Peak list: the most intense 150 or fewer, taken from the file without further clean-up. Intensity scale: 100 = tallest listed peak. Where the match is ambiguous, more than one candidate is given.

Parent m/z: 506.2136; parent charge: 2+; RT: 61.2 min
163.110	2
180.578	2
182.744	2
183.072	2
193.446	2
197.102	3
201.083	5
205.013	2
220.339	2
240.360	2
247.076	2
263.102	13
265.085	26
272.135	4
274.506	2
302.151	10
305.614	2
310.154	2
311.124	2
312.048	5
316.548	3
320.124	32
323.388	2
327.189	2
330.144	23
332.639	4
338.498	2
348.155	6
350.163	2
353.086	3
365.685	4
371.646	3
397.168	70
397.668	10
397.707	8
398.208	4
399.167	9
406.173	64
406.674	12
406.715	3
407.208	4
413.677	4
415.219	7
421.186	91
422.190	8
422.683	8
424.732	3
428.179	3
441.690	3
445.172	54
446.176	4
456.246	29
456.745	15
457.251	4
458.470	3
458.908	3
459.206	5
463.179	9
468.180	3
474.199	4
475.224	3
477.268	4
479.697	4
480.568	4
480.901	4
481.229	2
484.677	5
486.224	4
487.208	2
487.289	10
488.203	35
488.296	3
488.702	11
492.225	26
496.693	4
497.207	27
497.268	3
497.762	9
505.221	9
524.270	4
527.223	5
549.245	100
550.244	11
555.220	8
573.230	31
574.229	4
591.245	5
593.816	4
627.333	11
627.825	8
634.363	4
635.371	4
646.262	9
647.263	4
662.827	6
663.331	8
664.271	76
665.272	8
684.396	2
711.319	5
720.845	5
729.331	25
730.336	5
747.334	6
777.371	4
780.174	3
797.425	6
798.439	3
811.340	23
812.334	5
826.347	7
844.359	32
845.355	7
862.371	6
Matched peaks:
- 247.076: y2-H2O
- 263.102: int. FD
- 265.085: y2
- 272.135: int. RD
- 320.124: int. FDG
- 330.144: b3-H2O
- 332.639: y6 2+
- 348.155: b3
- 397.168: y7-H2O 2+
- 397.668: y7-H2O 2+ isotope
- 406.173: y7 2+
- 406.674: y7 2+ isotope
- 421.186: y3
- 422.190: y3 isotope
- 422.683: b8-H2O 2+
- 441.690: y8 2+
- 445.172: b4-H2O
- 446.176: b4-H2O isotope
- 463.179: b4
- 492.225: y4
- 497.207: p-H2O 2+
- 549.245: y5
- 550.244: y5 isotope
- 573.230: b6-H2O
- 574.229: b6-H2O isotope
- 591.245: b6
- 646.262: y6-H2O
- 647.263: y6-H2O isotope
- 664.271: y6
- 665.272: y6 isotope
- 729.331: b7-H2O
- 730.336: b7-H2O isotope
- 747.334: b7
- 811.340: y7
- 844.359: b8-H2O
- 845.355: b8-H2O isotope
- 862.371: b8
Candidates:
  EAFDGARDM	high
Modifications: none
Molecular formula: C41H62N12O16S
Monoisotopic mass: 1010.4127 Da
Precursor error: -0.1 ppm
Matched intensity: 68%
Backbone bonds with an ion: 8 of 8
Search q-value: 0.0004
Precursor neutral mass: 1010.413 Da

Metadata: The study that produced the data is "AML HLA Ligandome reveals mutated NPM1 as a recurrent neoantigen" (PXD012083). Biological source: Homo sapiens. Sample details: material: peripheral blood mononuclear cells; clinical group: acute myeloid leukemia; extract: HLA-bound peptides (immunoprecipitation). Digestion: none; peptides measured without protease treatment. MS/MS fragmentation: CID.